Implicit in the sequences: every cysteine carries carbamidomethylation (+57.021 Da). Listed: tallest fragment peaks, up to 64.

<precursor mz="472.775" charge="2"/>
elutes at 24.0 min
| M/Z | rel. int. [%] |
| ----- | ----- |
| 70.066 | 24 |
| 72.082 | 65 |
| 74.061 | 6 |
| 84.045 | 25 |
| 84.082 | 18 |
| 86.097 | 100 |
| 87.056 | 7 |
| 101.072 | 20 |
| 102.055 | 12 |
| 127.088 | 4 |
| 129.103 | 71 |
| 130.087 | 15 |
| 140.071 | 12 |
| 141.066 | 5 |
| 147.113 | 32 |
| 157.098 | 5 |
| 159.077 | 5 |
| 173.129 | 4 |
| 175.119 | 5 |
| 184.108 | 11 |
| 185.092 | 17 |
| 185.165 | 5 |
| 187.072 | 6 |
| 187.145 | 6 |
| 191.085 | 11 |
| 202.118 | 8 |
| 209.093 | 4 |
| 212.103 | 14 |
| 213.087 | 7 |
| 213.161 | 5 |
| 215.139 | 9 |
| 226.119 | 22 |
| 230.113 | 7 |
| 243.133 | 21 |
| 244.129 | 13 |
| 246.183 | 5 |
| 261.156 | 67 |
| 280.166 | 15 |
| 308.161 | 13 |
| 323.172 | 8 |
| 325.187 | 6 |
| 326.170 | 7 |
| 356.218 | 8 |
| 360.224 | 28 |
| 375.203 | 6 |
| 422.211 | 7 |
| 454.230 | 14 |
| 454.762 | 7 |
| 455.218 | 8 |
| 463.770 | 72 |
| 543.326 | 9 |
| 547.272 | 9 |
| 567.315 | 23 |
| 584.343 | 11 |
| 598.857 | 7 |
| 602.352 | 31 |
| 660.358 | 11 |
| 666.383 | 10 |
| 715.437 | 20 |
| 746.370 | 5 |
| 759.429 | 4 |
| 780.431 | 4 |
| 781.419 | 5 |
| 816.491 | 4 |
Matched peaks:
* 147.113 = y1 +K
* 261.156 = y2 +N
* 360.224 = y3 +V
* 602.352 = y5 +EL
* 715.437 = y6 +L
* 816.491 = y7 +T
* 230.113 = b2 +QT
* 129.103 = y1-H2O
* 130.087 = y1-NH3
* 244.129 = y2-NH3
* 584.343 = y5-H2O
* 212.103 = b2-H2O
* 213.087 = b2-NH3
* 325.187 = b3-H2O
* 326.170 = b3-NH3
* 454.230 = b4-H2O
* 455.218 = b4-NH3
* 567.315 = b5-H2O
* 666.383 = b6-H2O
* 780.431 = b7-H2O
* 101.072 = a1
* 202.118 = a2
* 463.770 = parent-H2O²⁺
* 185.165 = int(LV-CO)
* 187.145 = int(TL-CO)
* 213.161 = int(LV)
* 215.139 = int(TL)
* 243.133 = int(LE)
* 356.218 = int(LEL)
* 72.082 = imm. V
* 74.061 = imm. T
* 84.045 = imm. E-H2O
* 84.082 = imm. K-NH3
* 86.097 = imm. L/I
* 87.056 = imm. N
* 102.055 = imm. E
Candidate: QTLELVNK - 0.99
Intensity explained: 76% | Cleavages seen: 6 of 7 | Protein match: NADP-dependent malic enzyme (GPY51_00960, A0A6L9JEY3) | Location: 650-657 | Species: Photorhabdus laumondii | Neutral mass: 943.535 Da | Residues the ladder does not order: E4-L5

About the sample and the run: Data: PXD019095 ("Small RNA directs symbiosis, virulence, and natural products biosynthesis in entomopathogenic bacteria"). organism=Photorhabdus laumondii. Cleaved with trypsin. Recorded on Q Exactive.